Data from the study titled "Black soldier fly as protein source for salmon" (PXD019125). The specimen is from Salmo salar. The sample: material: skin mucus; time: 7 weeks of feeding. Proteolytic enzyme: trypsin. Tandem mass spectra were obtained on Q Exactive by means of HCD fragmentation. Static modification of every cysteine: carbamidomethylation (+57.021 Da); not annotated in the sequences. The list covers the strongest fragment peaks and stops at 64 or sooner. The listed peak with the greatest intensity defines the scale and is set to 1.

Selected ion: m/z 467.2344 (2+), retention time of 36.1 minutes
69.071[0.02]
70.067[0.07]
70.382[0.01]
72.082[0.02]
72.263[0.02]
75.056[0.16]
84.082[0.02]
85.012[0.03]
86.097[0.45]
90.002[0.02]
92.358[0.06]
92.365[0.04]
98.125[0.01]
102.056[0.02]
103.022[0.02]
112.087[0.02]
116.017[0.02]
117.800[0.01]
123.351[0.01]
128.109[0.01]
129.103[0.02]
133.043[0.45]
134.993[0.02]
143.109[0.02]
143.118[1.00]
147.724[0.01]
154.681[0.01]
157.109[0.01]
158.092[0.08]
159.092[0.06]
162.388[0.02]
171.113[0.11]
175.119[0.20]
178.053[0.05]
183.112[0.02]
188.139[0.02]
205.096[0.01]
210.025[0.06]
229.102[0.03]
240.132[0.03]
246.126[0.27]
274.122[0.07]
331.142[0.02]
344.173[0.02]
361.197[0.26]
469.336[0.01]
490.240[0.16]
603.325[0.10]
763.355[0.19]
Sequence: GICIEWR
Probability correct: 98%
Alternatives: none found
Chemical formula: C41H64N12O11S
Theoretical neutral mass: 932.4538 Da
Share of listed intensity explained: 79%
Protein match: Intestinal mucin-like protein (LOC106591145, A0ABM3CIE7)
Protein positions: 559-565
Peaks accounted for: 143.118 -> a2, 86.097 -> imm. L/I, 133.043 -> imm. C(cam), 246.126 -> internal IC-CO, 361.197 -> y2, 175.119 -> y1, 763.355 -> y5, 490.240 -> y3, 171.113 -> b2, 603.325 -> y4, 158.092 -> y1-NH3, 274.122 -> internal IC, 159.092 -> imm. W, 344.173 -> y2-NH3, 112.087 -> imm. R-NH3, 331.142 -> b3, 102.056 -> imm. E, 157.109 -> y1-H2O